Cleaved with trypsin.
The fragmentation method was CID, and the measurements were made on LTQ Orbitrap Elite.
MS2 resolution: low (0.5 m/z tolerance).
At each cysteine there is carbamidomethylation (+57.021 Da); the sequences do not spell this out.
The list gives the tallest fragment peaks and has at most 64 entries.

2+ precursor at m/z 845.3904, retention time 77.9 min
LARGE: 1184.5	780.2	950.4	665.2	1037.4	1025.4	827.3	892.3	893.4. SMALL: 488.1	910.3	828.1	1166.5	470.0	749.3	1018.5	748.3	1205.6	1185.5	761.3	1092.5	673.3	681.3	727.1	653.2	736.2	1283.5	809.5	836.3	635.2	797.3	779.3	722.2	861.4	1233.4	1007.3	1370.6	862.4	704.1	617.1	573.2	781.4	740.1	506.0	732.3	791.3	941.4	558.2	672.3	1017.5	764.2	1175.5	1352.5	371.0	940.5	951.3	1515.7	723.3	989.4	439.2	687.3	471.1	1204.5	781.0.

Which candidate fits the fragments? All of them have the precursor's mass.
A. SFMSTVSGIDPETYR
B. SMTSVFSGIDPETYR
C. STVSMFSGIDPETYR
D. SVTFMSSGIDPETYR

Answer: B
Matched b and y ions by option: 13 for A, 18 for B, 15 for C and 13 for D.

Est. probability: 0.99
Peak identities:
| m/z | ion |
|---|---|
| 439.2 | y(3) |
| 488.1 | b(5)-H2O |
| 506.0 | b(5) |
| 635.2 | b(6)-H2O |
| 653.2 | b(6) |
| 665.2 | y(5) |
| 722.2 | b(7)-H2O |
| 736.2 | y(13)++ |
| 740.1 | b(7) |
| 779.3 | b(8)-H2O |
| 780.2 | y(6) |
| 781.0 | y(6) isotope |
| 797.3 | b(8) |
| 836.3 | prec-H2O++ |
| 892.3 | b(9)-H2O |
| 893.4 | y(7) |
| 910.3 | b(9) |
| 950.4 | y(8) |
| 951.3 | y(8) isotope |
| 1007.3 | b(10)-H2O |
| 1025.4 | b(10) |
| 1037.4 | y(9) |
| 1166.5 | y(10)-H2O |
| 1184.5 | y(10) |
| 1185.5 | y(10) isotope |
| 1233.4 | b(12)-H2O |
| 1283.5 | y(11) |
| 1352.5 | b(13) |
| 1370.6 | y(12) |
| 1515.7 | b(14) |